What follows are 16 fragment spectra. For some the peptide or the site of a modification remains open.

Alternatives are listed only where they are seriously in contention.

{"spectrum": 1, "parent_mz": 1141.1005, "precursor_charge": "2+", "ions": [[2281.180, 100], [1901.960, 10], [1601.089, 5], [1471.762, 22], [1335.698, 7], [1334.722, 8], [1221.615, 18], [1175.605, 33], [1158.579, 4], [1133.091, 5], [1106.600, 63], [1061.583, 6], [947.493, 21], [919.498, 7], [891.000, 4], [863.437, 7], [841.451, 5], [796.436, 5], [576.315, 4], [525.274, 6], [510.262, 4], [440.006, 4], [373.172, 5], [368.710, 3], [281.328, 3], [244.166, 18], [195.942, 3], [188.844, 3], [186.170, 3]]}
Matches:
1. LSGDLNPLHIDPNVATVSGHPK, probability 90%
Theoretical neutral mass: 2280.1862 Da
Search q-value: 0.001
Protein's organism: Trichoplusia ni
Fragment assignments:
mz,ion
2281.180,precursor
1106.600,y11
1175.605,b11
1471.762,y14
947.493,b9
1221.615,y12
244.166,y2
1334.722,y13
919.498,a9
525.274,y5
373.172,b4
796.436,y8
841.451,y16²⁺
1158.579,b11-NH3
576.315,int PLHID

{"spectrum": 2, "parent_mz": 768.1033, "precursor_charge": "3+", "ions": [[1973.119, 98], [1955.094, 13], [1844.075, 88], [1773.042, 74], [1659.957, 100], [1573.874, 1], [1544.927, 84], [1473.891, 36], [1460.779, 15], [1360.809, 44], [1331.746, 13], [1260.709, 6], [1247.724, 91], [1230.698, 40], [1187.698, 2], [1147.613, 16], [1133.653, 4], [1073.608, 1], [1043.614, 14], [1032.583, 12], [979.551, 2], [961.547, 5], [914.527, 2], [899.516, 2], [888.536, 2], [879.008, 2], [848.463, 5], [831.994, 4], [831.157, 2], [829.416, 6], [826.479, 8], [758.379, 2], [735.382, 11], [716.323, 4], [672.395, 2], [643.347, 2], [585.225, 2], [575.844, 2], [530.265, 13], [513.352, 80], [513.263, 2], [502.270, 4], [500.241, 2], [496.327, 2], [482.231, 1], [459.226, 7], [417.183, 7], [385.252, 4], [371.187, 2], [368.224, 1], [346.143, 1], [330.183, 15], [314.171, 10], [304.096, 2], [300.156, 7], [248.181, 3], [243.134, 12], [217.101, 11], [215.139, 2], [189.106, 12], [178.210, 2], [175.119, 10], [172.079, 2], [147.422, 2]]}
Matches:
1. CLIEALDAILPPARPTDKPLR, probability 99%
Theoretical neutral mass: 2301.2879 Da
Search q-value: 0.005
Fragment assignments:
mz,ion
1659.957,y15
1973.119,y18
1247.724,y11
1844.075,y17
1544.927,y14
513.352,y4
1773.042,y16
1360.809,y12
1230.698,y11-NH3
1473.891,y13
330.183,b3
1043.614,y19²⁺
530.265,b5
1955.094,y18-H2O
189.106,a2
243.134,int IE
217.101,b2
314.171,int IEA
175.119,y1
826.479,y7
459.226,b4
300.156,int ALD
829.416,b8
502.270,a5
385.252,y3
1133.653,y10-NH3
672.395,y12-NH3²⁺
496.327,y4-NH3
575.844,y10²⁺
758.379,b7
643.347,b6
215.139,int IE-CO
1573.874,b15

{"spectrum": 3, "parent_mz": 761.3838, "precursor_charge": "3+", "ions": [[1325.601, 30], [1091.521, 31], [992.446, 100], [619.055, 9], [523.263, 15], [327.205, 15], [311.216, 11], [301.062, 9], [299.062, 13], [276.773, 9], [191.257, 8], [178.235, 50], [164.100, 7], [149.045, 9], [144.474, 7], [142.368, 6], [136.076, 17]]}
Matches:
1. VGVAVMDGLLYAVGGSAGSEYHK via the M+2 peak, probability 60%
2. another sequence or form, probability 40%
Fragment assignments:
mz,ion
992.446,y10
1091.521,y11
1325.601,y13
136.076,immonium Y
327.205,b4

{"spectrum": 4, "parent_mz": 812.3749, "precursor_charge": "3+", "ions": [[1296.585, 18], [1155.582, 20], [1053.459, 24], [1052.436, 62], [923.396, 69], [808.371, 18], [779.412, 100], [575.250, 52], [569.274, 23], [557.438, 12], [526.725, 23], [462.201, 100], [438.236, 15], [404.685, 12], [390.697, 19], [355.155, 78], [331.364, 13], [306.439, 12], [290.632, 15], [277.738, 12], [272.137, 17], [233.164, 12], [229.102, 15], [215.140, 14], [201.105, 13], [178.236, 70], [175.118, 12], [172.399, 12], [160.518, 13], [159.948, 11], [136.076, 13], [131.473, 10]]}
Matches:
1. RN[Deamidated]GHNEVDEPMFTQPLMYQK, probability 90%
2. RNGHN[Deamidated]EVDEPMFTQPLMYQK, probability 5%
The site of the modification is ambiguous.
Theoretical neutral mass: 2434.1046 Da
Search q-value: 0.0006
Protein's organism: Trichoplusia ni
Fragment assignments for the first candidate:
mz,ion
779.412,y6
462.201,b8²⁺
355.155,b6²⁺
923.396,b8
1052.436,b9
575.250,b10²⁺
569.274,y4
526.725,b9²⁺
1155.582,y9
808.371,b7
272.137,b2
438.236,y3
229.102,int PM
290.632,b5²⁺
136.076,immonium Y
201.105,int PM-CO
404.685,b7²⁺

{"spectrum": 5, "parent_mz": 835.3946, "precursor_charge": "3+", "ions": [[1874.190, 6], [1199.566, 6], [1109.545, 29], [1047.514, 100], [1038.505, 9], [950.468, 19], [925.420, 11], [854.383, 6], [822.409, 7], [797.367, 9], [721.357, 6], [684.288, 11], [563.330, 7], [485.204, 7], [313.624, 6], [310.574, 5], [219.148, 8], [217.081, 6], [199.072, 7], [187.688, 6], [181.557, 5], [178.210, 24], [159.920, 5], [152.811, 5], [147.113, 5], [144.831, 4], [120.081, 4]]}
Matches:
1. LC[Carbamidomethyl]SGEHIGALAMSEPGAGSDVVSMK via the M+1 peak, probability 90%
Theoretical neutral mass: 2502.1553 Da
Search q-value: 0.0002
Protein's organism: Trichoplusia ni
Fragment assignments:
mz,ion
1047.514,y11
1109.545,b11
950.468,y10
684.288,b6
925.420,b9
797.367,b7
1038.505,b10
822.409,y8
199.072,int SE-H2O
485.204,int PGAGSD
563.330,y5
854.383,b8
217.081,int SE
147.113,y1

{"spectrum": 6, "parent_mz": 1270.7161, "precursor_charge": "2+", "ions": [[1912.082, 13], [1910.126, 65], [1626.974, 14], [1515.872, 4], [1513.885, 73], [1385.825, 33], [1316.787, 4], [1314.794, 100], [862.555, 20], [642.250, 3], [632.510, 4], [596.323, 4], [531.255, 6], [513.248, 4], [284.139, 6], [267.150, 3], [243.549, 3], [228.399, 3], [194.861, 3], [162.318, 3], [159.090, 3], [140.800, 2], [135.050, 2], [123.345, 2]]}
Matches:
1. VSGVTWPWLGAAPAAAAAPPLVLAPR via the M+1 peak, probability 60%
2. another sequence or form, probability 40%
Fragment assignments:
mz,ion
1314.794,y14
1513.885,y17
1910.126,y20
1385.825,y15
862.555,y8
1626.974,y18
284.139,int WP
596.323,int PWLGAA
159.090,immonium W

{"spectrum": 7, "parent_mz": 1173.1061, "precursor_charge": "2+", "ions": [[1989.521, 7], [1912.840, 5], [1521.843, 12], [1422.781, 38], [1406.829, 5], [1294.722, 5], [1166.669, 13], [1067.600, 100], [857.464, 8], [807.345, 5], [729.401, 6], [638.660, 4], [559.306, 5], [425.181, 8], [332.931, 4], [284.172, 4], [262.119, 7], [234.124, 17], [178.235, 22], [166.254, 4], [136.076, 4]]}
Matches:
1. NFYGGN[Deamidated]GIVGAQVPLGAGIGFAHK, probability 90%
Theoretical neutral mass: 2344.1964 Da
Fragment assignments:
mz,ion
1067.600,y11
1422.781,y15
234.124,a2
1166.669,y12
1521.843,y16
425.181,b3
857.464,y9
262.119,b2
729.401,y7
1294.722,y13
807.345,b8-NH3
559.306,y5
136.076,immonium Y
284.172,y2

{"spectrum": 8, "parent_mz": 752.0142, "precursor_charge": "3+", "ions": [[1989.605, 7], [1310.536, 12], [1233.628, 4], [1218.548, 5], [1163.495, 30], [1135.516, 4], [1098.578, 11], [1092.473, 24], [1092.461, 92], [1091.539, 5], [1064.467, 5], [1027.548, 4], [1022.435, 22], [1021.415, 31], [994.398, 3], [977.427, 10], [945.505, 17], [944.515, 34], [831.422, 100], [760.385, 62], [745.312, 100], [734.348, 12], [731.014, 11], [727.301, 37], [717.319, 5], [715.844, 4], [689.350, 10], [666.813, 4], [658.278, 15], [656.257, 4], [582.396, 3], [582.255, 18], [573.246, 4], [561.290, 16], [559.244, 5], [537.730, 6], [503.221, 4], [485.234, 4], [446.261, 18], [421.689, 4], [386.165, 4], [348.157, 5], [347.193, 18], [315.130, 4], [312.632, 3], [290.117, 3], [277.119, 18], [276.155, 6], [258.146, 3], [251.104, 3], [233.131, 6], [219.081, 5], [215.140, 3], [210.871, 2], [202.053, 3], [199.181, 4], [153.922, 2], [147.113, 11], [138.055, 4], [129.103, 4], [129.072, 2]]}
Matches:
1. ADRDEASP[Oxidation]YAAM[Oxidation]LAAQDVAEK, probability 70%
2. another sequence or form, probability 30%
Fragment assignments:
mz,ion
831.422,y8
745.312,b7
1092.461,b10
760.385,y7
727.301,b7-H2O
944.515,y9
1021.415,b9
1163.495,b11
347.193,y3
446.261,y4
277.119,int P[Oxidation]Y
582.255,b11²⁺
561.290,y5
658.278,b6
1310.536,b12
1098.578,y11-CH4SO
147.113,y1
689.350,y6
537.730,b10-H2O²⁺
276.155,y2
348.157,int P[Oxidation]YA
717.319,a7
1064.467,a10
1091.539,y10
219.081,int AM[Oxidation]
1233.628,y12
1027.548,y10-CH4SO
129.103,y1-H2O
573.246,b11-H2O²⁺
315.130,int AQD
386.165,int AAQD
258.146,y2-H2O
290.117,int AAM[Oxidation]

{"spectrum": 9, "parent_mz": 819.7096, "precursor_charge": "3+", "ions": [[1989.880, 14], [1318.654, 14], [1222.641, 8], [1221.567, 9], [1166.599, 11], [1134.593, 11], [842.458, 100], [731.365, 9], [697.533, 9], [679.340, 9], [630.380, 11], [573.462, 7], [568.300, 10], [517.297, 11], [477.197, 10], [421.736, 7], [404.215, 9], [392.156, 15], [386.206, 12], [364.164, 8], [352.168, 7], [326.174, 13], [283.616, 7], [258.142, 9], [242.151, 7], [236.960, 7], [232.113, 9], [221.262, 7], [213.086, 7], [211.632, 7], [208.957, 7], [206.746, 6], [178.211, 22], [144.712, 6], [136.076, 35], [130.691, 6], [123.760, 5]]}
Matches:
1. GGNYC[Carbamidomethyl]VLQMDPSYEPDLLEQK via the M+1 peak, probability 90%
Theoretical neutral mass: 2455.1036 Da
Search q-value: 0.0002
Protein's organism: Trichoplusia ni
Fragment assignments:
mz,ion
842.458,y7
136.076,immonium Y
392.156,b4
1318.654,y11
326.174,int PDL
386.206,y3-H2O
517.297,y4
630.380,y5
477.197,int PSYE
568.300,int PDLLE
258.142,y2-NH3
404.215,y3
364.164,a4
421.736,y7²⁺
242.151,int LQ
213.086,int DP

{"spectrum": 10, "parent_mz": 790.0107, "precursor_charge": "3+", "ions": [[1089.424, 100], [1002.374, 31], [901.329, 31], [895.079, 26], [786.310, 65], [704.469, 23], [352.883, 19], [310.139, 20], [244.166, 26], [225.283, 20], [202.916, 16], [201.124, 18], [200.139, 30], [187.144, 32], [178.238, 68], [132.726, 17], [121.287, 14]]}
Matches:
1. TIM[Oxidation]VNYNPETVSTDYDMSDR via the M+1 peak, probability 55%
2. another sequence or form, probability 45%
Fragment assignments:
mz,ion
1089.424,y9
786.310,y6
187.144,a2
1002.374,y8
901.329,y7
201.124,int TV

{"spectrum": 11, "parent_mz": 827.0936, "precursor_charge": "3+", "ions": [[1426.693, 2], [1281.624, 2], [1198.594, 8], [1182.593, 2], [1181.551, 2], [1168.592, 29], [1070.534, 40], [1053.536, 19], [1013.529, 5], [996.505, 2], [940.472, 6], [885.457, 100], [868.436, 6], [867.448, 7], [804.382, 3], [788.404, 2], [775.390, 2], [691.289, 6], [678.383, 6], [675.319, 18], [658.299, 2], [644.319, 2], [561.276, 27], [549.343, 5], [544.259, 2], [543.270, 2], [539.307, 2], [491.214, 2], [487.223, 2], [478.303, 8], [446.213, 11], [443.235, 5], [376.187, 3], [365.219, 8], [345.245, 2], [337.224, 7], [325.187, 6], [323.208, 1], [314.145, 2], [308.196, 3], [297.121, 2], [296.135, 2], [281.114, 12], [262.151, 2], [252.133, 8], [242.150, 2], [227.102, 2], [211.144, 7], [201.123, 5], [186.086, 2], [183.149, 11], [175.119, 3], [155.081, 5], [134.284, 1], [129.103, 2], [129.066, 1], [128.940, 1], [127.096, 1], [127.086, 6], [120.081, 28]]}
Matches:
1. GPPILAEDFLDIQGQPINPW[Oxidation]SR, probability 65%
2. GPPILAEDFLDIQGQPINP[Oxidation]WSR, probability 5%
3. another sequence or form, probability 30%
The site of the modification is ambiguous.
Fragment assignments for the first candidate:
mz,ion
885.457,y7
1070.534,y9
1168.592,b11
120.081,immonium F
561.276,y4
675.319,y5
183.149,int PI-CO
446.213,y3-H2O
478.303,b5
252.133,b3
1198.594,y10
365.219,b4
337.224,a4
867.448,y7-H2O
211.144,int PI
940.472,b9
868.436,y7-NH3
127.086,a2
678.383,b7
325.187,int PIN
443.235,y7²⁺
155.081,b2
1013.529,y8
549.343,b6
308.196,int PPI
175.119,y1
376.187,int DFL
491.214,int DFLD
658.299,y5-NH3
775.390,b8-H2O
788.404,y6
1426.693,y12
242.150,int IQ
1181.551,y10-NH3
996.505,y8-NH3
186.086,int QG
314.145,int QGQ
544.259,y4-NH3
543.270,y4-H2O
262.151,y2

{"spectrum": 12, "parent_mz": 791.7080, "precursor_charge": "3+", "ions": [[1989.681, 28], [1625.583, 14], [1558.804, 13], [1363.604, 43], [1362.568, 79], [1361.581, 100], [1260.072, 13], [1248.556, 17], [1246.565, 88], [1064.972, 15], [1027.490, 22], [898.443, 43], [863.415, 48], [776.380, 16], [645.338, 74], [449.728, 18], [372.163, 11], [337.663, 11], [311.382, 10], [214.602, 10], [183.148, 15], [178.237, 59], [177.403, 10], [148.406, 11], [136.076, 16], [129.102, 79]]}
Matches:
1. KVQEFEHIN[Deamidated]GYYSMPEMIR via the M+1 peak, probability 90%
Theoretical neutral mass: 2371.0977 Da
Fragment assignments:
mz,ion
1361.581,y11
1246.565,y10
645.338,y5
863.415,y7
898.443,b7
449.728,b7²⁺
776.380,y6
136.076,immonium Y

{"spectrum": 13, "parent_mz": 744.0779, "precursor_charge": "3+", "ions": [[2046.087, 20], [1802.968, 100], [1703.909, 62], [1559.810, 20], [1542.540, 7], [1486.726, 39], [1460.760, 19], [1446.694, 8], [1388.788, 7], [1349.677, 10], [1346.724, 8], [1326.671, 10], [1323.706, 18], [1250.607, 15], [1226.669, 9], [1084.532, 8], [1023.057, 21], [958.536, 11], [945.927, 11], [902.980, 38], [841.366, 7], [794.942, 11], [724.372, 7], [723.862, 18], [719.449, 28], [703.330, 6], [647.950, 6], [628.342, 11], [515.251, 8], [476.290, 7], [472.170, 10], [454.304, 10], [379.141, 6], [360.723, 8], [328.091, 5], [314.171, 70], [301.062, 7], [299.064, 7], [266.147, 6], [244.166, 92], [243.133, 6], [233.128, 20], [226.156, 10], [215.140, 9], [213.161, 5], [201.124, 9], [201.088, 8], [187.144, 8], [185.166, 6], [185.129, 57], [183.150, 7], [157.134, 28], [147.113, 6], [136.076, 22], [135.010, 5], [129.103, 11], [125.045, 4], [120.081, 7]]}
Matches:
1. LAEIVDAEGEIRDVPPAPIPK via the M+1 peak, probability 99%
Theoretical neutral mass: 2228.2052 Da
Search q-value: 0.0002
Protein's organism: Trichoplusia ni
Fragment assignments:
mz,ion
1802.968,y17
244.166,y2
314.171,b3
1703.909,y16
185.129,b2
719.449,y7
157.134,a2
1023.057,y19²⁺
794.942,y15²⁺
958.536,y18²⁺
129.103,y1-H2O
226.156,y2-H2O
454.304,y4
215.140,int EI-CO
201.088,int AE
476.290,int PPAPI
1388.788,y13
243.133,int EI
185.166,int IV-CO
147.113,y1
213.161,int IV

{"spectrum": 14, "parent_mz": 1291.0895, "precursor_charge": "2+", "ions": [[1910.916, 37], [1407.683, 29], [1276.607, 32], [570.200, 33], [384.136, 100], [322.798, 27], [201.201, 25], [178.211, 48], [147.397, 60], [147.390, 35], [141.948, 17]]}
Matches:
1. DMHGETPYEIMFGPDIC[Carbamidomethyl]GPGTKK via the M+1 peak, probability 60%
2. another sequence or form, probability 40%
Fragment assignments:
mz,ion
384.136,b3
570.200,b5
1407.683,y13

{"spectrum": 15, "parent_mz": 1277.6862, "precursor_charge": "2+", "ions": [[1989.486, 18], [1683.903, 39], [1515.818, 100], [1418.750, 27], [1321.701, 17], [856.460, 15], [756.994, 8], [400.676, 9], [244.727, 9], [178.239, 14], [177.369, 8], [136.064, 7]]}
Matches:
1. VLTPSTEAAPAPPPPVATPAPQTQSK via the M+1 peak, probability 60%
2. another sequence or form, probability 40%
Fragment assignments:
mz,ion
1515.818,y15
1683.903,y17
1418.750,y14
1321.701,y13
856.460,y8

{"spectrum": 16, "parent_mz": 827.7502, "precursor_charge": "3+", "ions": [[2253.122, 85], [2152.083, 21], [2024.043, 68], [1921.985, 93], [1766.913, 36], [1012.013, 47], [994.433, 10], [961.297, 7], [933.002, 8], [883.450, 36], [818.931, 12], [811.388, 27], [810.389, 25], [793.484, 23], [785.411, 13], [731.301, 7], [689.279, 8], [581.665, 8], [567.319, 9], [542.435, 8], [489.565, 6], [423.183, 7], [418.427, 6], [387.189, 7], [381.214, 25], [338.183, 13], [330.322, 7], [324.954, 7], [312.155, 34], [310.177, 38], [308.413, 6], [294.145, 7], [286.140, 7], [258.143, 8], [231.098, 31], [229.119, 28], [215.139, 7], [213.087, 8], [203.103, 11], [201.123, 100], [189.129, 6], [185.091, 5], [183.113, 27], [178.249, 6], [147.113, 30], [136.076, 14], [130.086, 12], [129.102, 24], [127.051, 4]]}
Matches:
1. EVTETGVELSNEERN[Deamidated]LLSVAYK, probability 70%
2. EVTETGVELSN[Deamidated]EERNLLSVAYK, probability 25%
The site of the modification is ambiguous.
Fragment assignments for the first candidate:
mz,ion
201.123,a2
1921.985,y17
2253.122,y20
1012.013,y18²⁺
310.177,y2
883.450,y15²⁺
312.155,b3-H2O
231.098,int TE
147.113,y1
229.119,b2
381.214,y3
129.102,y1-H2O
793.484,y7
2152.083,y19
136.076,immonium Y
818.931,y14²⁺
130.086,y1-NH3
203.103,int TE-CO
567.319,y5
258.143,int TGV
213.087,int TE-H2O
286.140,int GVE
387.189,int ETGV

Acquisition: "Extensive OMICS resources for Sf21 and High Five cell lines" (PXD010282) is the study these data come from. Species in the dataset: Spodoptera frugiperda and Trichoplusia ni. Protease for the digest: trypsin. Multiply charged fragments may be listed at their singly charged m/z, since the data were charge-deconvoluted.